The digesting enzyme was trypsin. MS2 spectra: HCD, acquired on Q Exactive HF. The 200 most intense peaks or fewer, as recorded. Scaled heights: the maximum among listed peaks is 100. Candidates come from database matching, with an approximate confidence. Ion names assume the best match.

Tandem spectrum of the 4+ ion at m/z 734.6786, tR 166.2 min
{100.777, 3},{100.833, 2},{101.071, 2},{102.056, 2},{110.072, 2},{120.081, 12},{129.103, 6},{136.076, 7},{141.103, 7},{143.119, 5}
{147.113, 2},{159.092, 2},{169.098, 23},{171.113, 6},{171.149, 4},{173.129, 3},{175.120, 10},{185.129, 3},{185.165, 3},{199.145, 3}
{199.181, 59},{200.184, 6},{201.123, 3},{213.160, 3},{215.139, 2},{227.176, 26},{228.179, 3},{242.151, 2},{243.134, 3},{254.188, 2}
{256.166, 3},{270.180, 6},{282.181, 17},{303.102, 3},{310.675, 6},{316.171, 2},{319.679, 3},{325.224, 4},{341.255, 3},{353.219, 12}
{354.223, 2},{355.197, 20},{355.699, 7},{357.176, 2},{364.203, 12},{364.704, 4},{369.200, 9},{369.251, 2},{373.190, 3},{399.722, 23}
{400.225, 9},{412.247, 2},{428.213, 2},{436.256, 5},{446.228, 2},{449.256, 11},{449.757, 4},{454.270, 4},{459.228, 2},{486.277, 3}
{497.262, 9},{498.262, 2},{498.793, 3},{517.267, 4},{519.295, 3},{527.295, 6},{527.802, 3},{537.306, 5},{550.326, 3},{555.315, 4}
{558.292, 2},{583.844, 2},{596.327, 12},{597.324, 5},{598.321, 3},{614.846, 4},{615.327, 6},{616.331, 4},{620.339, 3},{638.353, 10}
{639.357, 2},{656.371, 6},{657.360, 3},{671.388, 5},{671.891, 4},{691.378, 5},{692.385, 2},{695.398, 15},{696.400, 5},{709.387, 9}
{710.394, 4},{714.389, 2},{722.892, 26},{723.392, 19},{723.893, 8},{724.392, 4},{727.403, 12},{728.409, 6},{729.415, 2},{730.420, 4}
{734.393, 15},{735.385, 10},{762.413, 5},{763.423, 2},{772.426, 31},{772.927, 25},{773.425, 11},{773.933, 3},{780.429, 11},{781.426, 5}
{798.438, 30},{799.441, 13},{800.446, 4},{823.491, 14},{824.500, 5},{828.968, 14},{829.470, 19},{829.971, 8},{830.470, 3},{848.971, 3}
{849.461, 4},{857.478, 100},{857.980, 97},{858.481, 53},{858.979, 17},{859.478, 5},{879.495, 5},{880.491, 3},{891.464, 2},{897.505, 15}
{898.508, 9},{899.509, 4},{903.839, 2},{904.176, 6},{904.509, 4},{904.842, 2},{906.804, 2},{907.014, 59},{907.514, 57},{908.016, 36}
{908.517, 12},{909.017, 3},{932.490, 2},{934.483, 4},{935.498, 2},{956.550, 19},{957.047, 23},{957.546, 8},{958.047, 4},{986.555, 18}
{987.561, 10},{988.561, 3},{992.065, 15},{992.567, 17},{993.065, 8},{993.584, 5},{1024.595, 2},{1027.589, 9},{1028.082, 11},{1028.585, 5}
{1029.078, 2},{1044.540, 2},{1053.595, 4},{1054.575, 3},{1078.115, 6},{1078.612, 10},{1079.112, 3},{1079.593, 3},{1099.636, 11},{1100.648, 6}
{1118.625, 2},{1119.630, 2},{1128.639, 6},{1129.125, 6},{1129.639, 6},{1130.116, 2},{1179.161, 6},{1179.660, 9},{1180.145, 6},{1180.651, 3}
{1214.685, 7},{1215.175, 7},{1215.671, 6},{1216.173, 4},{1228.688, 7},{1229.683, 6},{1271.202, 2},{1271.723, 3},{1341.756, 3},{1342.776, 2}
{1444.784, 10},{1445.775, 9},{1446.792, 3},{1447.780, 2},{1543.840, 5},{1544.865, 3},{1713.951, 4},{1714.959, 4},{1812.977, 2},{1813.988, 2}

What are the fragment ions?
101.07 (immonium Q); 102.06 (immonium E); 110.07 (immonium H); 136.08 (immonium Y); 141.10 (internal PA-CO); 143.12 (internal AV-CO); 169.10 (internal PA); 171.11 (internal AV); 171.15 (internal VV-CO); 175.12 (y1); 185.13 (internal AI); 185.17 (internal LV-CO); 199.15 (internal VV); 199.18 (a2); 200.18 (a2 13C); 213.16 (internal LV); 215.14 (internal LE-CO); 227.18 (b2); 228.18 (b2 13C); 242.15 (internal AAV); 243.13 (internal LE); 256.17 (internal AIA); 270.18 (internal AVV); 282.18 (internal IPA); 316.17 (internal LVC); 353.22 (internal PAIA); 354.22 (internal PAIA 13C); 369.20 (y3); 369.25 (internal VVGL); 373.19 (internal GLVC); 412.25 (y7²⁺); 454.27 (internal PAIAT); 459.23 (internal CLEL); 497.26 (y4); 498.26 (y4 13C); 550.33 (y9²⁺); 555.32 (internal PAIATT); 596.33 (y5); 614.85 (y10²⁺); 671.39 (y11²⁺); 671.89 (y11²⁺ 13C); 695.40 (y6); 696.40 (y6 13C); 722.89 (y12²⁺); 723.39 (y12²⁺ 13C); 723.89 (y12²⁺ 13C2); 724.39 (y12²⁺ 13C3); 730.42 (prec-NH3⁴⁺); 772.43 (y13²⁺); 772.93 (y13²⁺ 13C); 773.43 (y13²⁺ 13C2); 773.93 (y13²⁺ 13C3); 823.49 (y7); 824.50 (y7 13C); 828.97 (y14²⁺); 829.47 (y14²⁺ 13C); 829.97 (y14²⁺ 13C2); 830.47 (y14²⁺ 13C3); 848.97 (y15-NH3²⁺); 857.48 (y15²⁺); 857.98 (y15²⁺ 13C); 858.48 (y15²⁺ 13C2); 858.98 (y15²⁺ 13C3); 903.84 (y26³⁺); 904.18 (y26³⁺ 13C); 904.51 (y26³⁺ 13C2); 904.84 (y26³⁺ 13C3); 907.01 (y16²⁺); 907.51 (y16²⁺ 13C); 908.02 (y16²⁺ 13C2); 908.52 (y16²⁺ 13C3); 956.55 (y17²⁺); 957.05 (y17²⁺ 13C); 957.55 (y17²⁺ 13C2); 958.05 (y17²⁺ 13C3); 986.56 (y8); 987.56 (y8 13C); 988.56 (y8 13C2); 992.07 (y18²⁺); 992.57 (y18²⁺ 13C); 993.07 (y18²⁺ 13C2); 1024.60 (b11); 1027.59 (y19²⁺); 1028.08 (y19²⁺ 13C); 1028.59 (y19²⁺ 13C2); 1029.08 (y19²⁺ 13C3); 1078.12 (y20²⁺); 1078.61 (y20²⁺ 13C); 1079.11 (y20²⁺ 13C2); 1099.64 (y9); 1100.65 (y9 13C); 1119.63 (y21-H2O²⁺); 1128.64 (y21²⁺); 1179.16 (y22²⁺); 1179.66 (y22²⁺ 13C); 1214.69 (y23²⁺); 1228.69 (y10); 1229.68 (y10 13C); 1271.20 (y24²⁺); 1341.76 (y11); 1444.78 (y12); 1445.78 (y12 13C); 1543.84 (y13); 1713.95 (y15); 1714.96 (y15 13C)

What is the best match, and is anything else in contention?
IIPAIATTTAAVVGLVCLELYKVVQGHR [0.99]

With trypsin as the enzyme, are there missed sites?
1 left uncut: after K22.

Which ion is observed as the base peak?
You are looking at y15²⁺ at m/z 857.478, which corresponds to the last 15 residues (GLVCLELYKVVQGHR), charge 2+.

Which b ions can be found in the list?
b2 and b11.

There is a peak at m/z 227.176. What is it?
The peak at m/z 227.176 belongs to b2, i.e. the first 2 residues (II), charge 1+.